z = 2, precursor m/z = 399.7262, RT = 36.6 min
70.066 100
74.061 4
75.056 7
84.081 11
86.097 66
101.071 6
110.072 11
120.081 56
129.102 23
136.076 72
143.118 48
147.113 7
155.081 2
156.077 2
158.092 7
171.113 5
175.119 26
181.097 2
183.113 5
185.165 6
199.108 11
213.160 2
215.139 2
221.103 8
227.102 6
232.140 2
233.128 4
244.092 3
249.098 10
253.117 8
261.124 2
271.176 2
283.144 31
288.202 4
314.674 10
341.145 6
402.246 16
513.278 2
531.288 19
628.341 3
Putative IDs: {"GIPENLR": "99%"}
Mods: none
Elemental formula: C34H59N11O11
Theoretical neutral mass: 797.4396 Da
Mass error: -2.1 ppm
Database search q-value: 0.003
Species: Saccharomyces cerevisiae
Neutral mass: 797.438 Da
Termini: one end was not made by the enzyme
Labelled peaks: 175.12 y1 | 288.20 y2 | 402.25 y3 | 531.29 y4 | 628.34 y5 | 314.67 y5 2+ | 171.11 b2 | 158.09 y1-NH3 | 271.18 y2-NH3 | 513.28 y4-H2O | 143.12 a2 | 199.11 PE-CO internal | 227.10 PE internal | 244.09 EN internal | 341.15 PEN internal | 70.07 immonium P | 86.10 immonium L/I

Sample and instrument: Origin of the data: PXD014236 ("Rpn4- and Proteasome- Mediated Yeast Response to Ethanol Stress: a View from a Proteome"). Organism(s): Saccharomyces cerevisiae. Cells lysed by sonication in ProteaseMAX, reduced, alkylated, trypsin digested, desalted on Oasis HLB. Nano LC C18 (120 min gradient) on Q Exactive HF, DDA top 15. Sample details: medium: YPD. Digestion of the proteins employed trypsin. Tandem mass spectra were obtained on Q Exactive HF.